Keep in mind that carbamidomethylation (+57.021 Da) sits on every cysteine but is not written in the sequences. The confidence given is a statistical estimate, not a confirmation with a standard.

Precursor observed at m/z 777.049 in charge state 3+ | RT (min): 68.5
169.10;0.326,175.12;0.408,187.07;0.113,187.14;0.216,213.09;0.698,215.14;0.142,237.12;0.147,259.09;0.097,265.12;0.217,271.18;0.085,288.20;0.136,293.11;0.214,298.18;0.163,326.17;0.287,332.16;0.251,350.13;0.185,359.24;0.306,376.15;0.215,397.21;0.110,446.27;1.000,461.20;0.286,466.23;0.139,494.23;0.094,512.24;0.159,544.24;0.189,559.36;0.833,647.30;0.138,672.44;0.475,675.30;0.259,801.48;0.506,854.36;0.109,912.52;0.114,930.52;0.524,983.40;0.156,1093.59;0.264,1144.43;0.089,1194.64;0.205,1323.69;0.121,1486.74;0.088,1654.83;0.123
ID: ADYPDIPAYETYEELLSAIR
Match confidence: secure, 99%
Elemental formula: C106H157N23O36
Theoretical neutral mass: 2328.1162 Da
Bonds covered: 15 of 19
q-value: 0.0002
Species: Roseburia intestinalis
Measured neutral mass: 2328.125 Da
Stretches of unproven order: A1-D2, P4-I6, P7-A8
Identified fragments: 169.10 -> int(PA) | 175.12 -> y1 | 187.07 -> b2 | 213.09 -> int(PD) | 237.12 -> int(TY-CO) | 259.09 -> int(EE) | 265.12 -> int(TY) | 271.18 -> y2-NH3 | 288.20 -> y2 | 293.11 -> int(YE) | 326.17 -> int(PDI) | 332.16 -> int(PAY) | 350.13 -> b3 | 359.24 -> y3 | 376.15 -> int(DYP) | 397.21 -> int(DIPA) | 446.27 -> y4 | 461.20 -> int(PAYE) | 559.36 -> y5 | 647.30 -> a6 | 672.44 -> y6 | 675.30 -> b6 | 801.48 -> y7 | 912.52 -> y8-H2O | 930.52 -> y8 | 1093.59 -> y9 | 1194.64 -> y10 | 1323.69 -> y11 | 1486.74 -> y12 | 1654.83 -> y14

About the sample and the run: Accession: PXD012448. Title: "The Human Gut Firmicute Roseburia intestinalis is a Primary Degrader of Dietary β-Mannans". Organism(s): Roseburia intestinalis L1-82. Recorded for this sample: strain: L1-82; genome: PRJNA30005; medium: YCFA with 0.5% acetylated galactoglucomannan; time: mid-exponential phase. Digestion: trypsin. These are HCD spectra acquired on Q Exactive.